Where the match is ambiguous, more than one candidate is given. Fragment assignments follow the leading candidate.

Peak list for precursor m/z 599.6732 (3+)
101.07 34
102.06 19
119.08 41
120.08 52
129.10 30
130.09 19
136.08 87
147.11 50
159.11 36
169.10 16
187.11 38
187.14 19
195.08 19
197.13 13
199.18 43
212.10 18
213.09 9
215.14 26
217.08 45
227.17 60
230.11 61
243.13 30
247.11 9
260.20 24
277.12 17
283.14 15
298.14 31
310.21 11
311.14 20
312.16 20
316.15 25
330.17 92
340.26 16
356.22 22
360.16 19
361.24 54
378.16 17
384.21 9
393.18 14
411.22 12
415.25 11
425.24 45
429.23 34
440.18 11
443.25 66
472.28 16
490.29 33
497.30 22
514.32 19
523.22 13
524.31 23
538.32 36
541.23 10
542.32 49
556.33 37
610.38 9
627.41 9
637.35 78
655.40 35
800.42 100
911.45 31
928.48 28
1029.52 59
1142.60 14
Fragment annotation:
147.11 → y1 +K
260.20 → y2 +L
361.24 → y3 +T
490.29 → y4 +E
637.35 → y5 +F
800.42 → y6 +Y
928.48 → y7 +Q
1029.52 → y8 +T
1142.60 → y9 +I
187.11 → b2 +VS
316.15 → b3 +E
429.23 → b4 +L
542.32 → b5 +L
655.40 → b6 +L
129.10 → y1-18
130.09 → y1-17
472.28 → y4-18
911.45 → y7-17
169.10 → b2-18
298.14 → b3-18
411.22 → b4-18
524.31 → b5-18
159.11 → a2
514.32 → a5
627.41 → a6
187.14 → internal IT-28
197.13 → internal IT-18
199.18 → internal LL-28
212.10 → internal TQ-18
215.14 → internal IT
217.08 → internal SE
227.17 → internal LL
230.11 → internal TQ
243.13 → internal EL
277.12 → internal FE
283.14 → internal YF-28
311.14 → internal YF
312.16 → internal SEL-18
330.17 → internal SEL
340.26 → internal LLL
356.22 → internal ELL
360.16 → internal FET-18
378.16 → internal FET
393.18 → internal TQY
440.18 → internal YFE
443.25 → internal SELL
541.23 → internal YFET
101.07 → immonium Q
102.06 → immonium E
120.08 → immonium F
136.08 → immonium Y
Top hit: VSELLLITQYFETLK (99%)
Chemical formula: C85H137N17O25; Calculated mass: 1795.9972 Da; Explained intensity: 86%; Cleavages seen: 13 of 14; Neutral mass: 1795.998 Da; Stretches of unproven order: V1-S2

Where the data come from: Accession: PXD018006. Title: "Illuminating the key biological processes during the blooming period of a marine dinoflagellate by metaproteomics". Taxonomy: Prorocentrum donghaiense. Sample details: material: cells (field phytoplankton); setting: coastal sea, dinoflagellate bloom area; extract: tryptic peptides, high-pH reversed-phase fraction. The digesting enzyme was trypsin. Spectra from Q Exactive HF, fragmentation method HCD.